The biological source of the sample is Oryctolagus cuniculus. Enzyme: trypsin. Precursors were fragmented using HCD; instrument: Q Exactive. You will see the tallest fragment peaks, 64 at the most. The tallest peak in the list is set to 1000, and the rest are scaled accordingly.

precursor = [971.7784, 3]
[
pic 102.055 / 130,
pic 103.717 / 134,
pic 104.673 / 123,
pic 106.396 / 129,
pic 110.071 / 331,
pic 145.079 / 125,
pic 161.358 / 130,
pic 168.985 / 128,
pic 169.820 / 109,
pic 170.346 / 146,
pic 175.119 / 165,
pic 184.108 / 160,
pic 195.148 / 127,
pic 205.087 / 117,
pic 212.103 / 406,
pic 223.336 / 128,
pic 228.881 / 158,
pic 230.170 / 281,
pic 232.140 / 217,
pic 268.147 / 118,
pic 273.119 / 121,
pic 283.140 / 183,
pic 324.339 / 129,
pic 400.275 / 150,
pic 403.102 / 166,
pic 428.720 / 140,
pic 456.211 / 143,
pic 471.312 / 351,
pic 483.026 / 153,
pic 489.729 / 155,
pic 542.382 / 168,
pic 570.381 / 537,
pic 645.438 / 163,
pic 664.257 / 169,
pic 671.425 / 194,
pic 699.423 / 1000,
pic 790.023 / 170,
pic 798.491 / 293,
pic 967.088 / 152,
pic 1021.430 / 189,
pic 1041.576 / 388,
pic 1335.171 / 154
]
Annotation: 699.423 b5, 570.381 b4, 212.103 int PN, 1041.576 b8, 471.312 b3, 110.071 Imm-H, 798.491 b6, 230.170 tag ion, 232.140 y2, 671.425 a5, 1021.430 y8, 283.140 int PNA, 542.382 a4, 175.119 y1, 184.108 int PN-CO, 400.275 b2, 102.055 Imm-E
Likeliest peptide: (tmt)-GIAVEVQDTPNAC(mmts)ATFNFLC(mmts)HEGR
Chance of being right: 90%
Modified residues: a TMT 6/10/11-plex tag on the N-terminus, methylthio (MMTS) blocking on C13 and methylthio (MMTS) blocking on C20
Molecular formula: C121[13C]4H194N33[15N]O38S4
Mass error: -5.0 ppm
Intensity explained: 60%
Protein: NADH dehydrogenase [ubiquinone] 1 alpha subcomplex assembly factor 3 (NDUFAF3, G1TEA0)